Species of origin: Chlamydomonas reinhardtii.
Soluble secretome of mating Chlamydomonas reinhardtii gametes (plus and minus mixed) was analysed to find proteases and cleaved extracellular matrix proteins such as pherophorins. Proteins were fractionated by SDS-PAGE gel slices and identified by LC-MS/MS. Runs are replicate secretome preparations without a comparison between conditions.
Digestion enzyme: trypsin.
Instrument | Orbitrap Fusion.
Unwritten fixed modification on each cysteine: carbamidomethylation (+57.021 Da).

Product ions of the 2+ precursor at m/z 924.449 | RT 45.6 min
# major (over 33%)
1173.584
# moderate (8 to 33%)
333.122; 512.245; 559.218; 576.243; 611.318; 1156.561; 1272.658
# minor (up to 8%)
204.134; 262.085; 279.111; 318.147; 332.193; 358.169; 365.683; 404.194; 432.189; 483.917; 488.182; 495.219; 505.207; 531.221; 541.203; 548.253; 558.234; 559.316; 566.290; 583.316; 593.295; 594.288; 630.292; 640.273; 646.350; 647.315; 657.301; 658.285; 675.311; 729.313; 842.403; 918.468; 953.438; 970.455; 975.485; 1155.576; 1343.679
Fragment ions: y2 +GK (204.134) | y3 +Q (332.193) | y5 +NI (559.316) | y6 +S (646.350) | y9 +GSQ (918.468) | y10 +G (975.485) | y12 +PT (1173.584) | y13 +V (1272.658) | y14 +A (1343.679) | b4 (358.169) | b5 +M(ox) (505.207) | b6 +A (576.243) | b7 +V (675.311) | y12-H2O (1155.576) | y12-NH3 (1156.561) | b5-NH3 (488.182) | b6-CH4SO (512.245) | b6-H2O (558.234) | b6-NH3 (559.218) | b7-CH4SO (611.318) | b7-H2O (657.301) | b7-NH3 (658.285) | a6 (548.253) | a7 (647.315) | internal NM(ox) (262.085) | internal M(ox)AV (318.147) | internal NM(ox)A (333.122) | internal VNM(ox)A (432.189)
Assignment: SGVNM(ox)AVPTGGSQSNIQGK (99%)
Mods: oxidation on M5
Chemical formula: C74H126N24O29S
Monoisotopic mass: 1846.8843 Da
Matched intensity: 85%
Bonds covered: 10 of 18
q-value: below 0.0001
Protein's organism: Chlamydomonas reinhardtii
Precursor neutral mass: 1846.883 Da